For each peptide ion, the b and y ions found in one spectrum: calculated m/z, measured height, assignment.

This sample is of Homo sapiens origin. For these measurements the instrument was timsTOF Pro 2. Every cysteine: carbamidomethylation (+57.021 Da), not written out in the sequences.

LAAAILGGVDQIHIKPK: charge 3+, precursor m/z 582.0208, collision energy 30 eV
244.166 / 312 = y2
256.166 / 316 = b3
327.203 / 271 = b4
372.261 / 229 = y3
440.287 / 162 = b5
485.345 / 105 = y4
489.790 / 207 = y8 2+
539.324 / 184 = y9 2+
553.371 / 169 = b6
567.835 / 282 = y10 2+
596.346 / 586 = y11 2+
610.392 / 188 = b7
622.404 / 252 = y5
652.888 / 1000 = y12 2+
709.430 / 681 = y13 2+
735.488 / 184 = y6
744.948 / 320 = y14 2+
780.467 / 538 = y15 2+
815.986 / 192 = y16 2+
863.546 / 320 = y7
978.573 / 135 = y8
1009.568 / 113 = b11
1077.641 / 150 = y9
1134.663 / 38 = y10
1191.684 / 199 = y11
1304.769 / 38 = y12

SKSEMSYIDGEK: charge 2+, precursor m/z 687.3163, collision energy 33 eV
216.134 / 1000 = b2
303.166 / 657 = b3
333.177 / 386 = y3
432.209 / 686 = b4
448.204 / 814 = y4
563.249 / 400 = b5
650.281 / 614 = b6
724.351 / 586 = y6
811.383 / 914 = y7
926.429 / 329 = b8
942.424 / 943 = y8
1041.456 / 514 = b9
1071.466 / 200 = y9
1158.498 / 671 = y10
1227.520 / 886 = b11

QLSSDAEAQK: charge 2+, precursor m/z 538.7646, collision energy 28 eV
346.208 / 156 = y3
475.251 / 244 = y4
531.241 / 244 = b5
546.288 / 763 = y5
661.315 / 274 = y6
731.321 / 348 = b7
748.347 / 815 = y7
802.358 / 237 = b8
835.379 / 1000 = y8
930.416 / 89 = b9
948.463 / 304 = y9

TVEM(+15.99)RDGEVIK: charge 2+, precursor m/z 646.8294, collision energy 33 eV
260.197 / 514 = y2
477.201 / 103 = b4
545.329 / 448 = y5
633.302 / 664 = b5
748.329 / 262 = b6
805.351 / 402 = b7
934.393 / 1000 = b8
1033.462 / 607 = b9
1092.535 / 729 = y9
1146.546 / 215 = b10

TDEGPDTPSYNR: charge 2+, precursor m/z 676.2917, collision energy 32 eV
217.082 / 559 = b2
289.162 / 379 = y2
346.124 / 292 = b3
403.146 / 447 = b4
500.199 / 137 = b5
539.257 / 230 = y4
636.310 / 1000 = y5
716.273 / 348 = b7
737.358 / 335 = y6
813.326 / 137 = b8
852.385 / 211 = y7
949.437 / 323 = y8
1006.459 / 273 = y9
1135.501 / 155 = y10

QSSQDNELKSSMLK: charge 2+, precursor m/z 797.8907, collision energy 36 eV
216.098 / 816 = b2
260.197 / 575 = y2
303.130 / 1000 = b3
431.188 / 287 = b4
478.269 / 494 = y4
546.215 / 517 = b5
565.301 / 759 = y5
693.396 / 701 = y6
789.301 / 529 = b7
935.523 / 253 = y8
1117.512 / 310 = b10
1164.593 / 655 = y10
1335.584 / 471 = b12

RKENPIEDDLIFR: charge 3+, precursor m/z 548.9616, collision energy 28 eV
285.203 / 686 = b2
313.174 / 943 = b5 2+
322.187 / 508 = y2
434.238 / 564 = b7 2+
435.271 / 242 = y3
528.289 / 605 = b4
548.355 / 468 = y4
549.265 / 645 = b9 2+
559.298 / 766 = y9 2+
605.807 / 436 = b10 2+
616.320 / 669 = y10 2+
663.382 / 282 = y5
738.426 / 355 = b6
778.409 / 395 = y6
867.468 / 1000 = b7
907.452 / 484 = y7
1020.536 / 113 = y8
1097.522 / 298 = b9

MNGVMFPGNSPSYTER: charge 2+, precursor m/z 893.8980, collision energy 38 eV
402.181 / 1000 = b4
405.209 / 853 = y3
680.289 / 820 = b6
839.389 / 606 = y7
1107.506 / 754 = y10
1254.575 / 918 = y11
1541.705 / 590 = y14

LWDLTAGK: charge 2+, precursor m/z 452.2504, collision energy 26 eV
275.171 / 114 = y3
300.171 / 175 = b2
376.219 / 305 = y4
415.198 / 89 = b3
489.303 / 105 = y5
528.282 / 58 = b4
604.330 / 1000 = y6
629.329 / 158 = b5
700.366 / 23 = b6
790.409 / 324 = y7